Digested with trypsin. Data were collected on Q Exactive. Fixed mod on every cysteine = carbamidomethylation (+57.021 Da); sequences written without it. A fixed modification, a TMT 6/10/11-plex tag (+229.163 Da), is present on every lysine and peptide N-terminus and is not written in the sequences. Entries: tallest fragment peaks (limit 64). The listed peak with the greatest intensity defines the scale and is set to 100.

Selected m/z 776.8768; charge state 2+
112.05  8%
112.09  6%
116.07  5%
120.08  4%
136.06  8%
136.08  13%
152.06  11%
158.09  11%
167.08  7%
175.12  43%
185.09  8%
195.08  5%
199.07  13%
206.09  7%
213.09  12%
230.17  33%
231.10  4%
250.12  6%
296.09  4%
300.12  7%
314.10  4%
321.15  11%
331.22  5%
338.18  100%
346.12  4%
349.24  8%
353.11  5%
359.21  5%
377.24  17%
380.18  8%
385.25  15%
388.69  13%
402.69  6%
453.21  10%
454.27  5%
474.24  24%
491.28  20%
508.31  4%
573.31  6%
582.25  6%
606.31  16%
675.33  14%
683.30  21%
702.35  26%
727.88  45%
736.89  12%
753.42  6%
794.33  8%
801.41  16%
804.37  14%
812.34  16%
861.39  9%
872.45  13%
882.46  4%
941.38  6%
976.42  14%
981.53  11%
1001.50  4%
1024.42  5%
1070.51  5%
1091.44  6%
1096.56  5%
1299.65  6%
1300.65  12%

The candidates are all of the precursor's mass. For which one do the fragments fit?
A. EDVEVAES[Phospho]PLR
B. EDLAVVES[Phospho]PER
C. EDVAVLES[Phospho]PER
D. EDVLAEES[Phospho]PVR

Selected: A, EDVEVAES[Phospho]PLR.

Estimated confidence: confident, 99%
Peak annotations:
immonium R-NH3 112.09
y1-NH3 158.09
y1 175.12
intact tag 230.17
a1 331.22
b1 359.21
y3 385.25
y4-H3PO4 454.27
b2 474.24
b3 573.31
b4 702.35
p-H3PO4++ 727.88
y7-H3PO4 753.42
b5 801.41
b6 872.45
y8-H3PO4 882.46
y9-H3PO4 981.53
b7 1001.50
b8-H3PO4 1070.51
y10-H3PO4 1096.56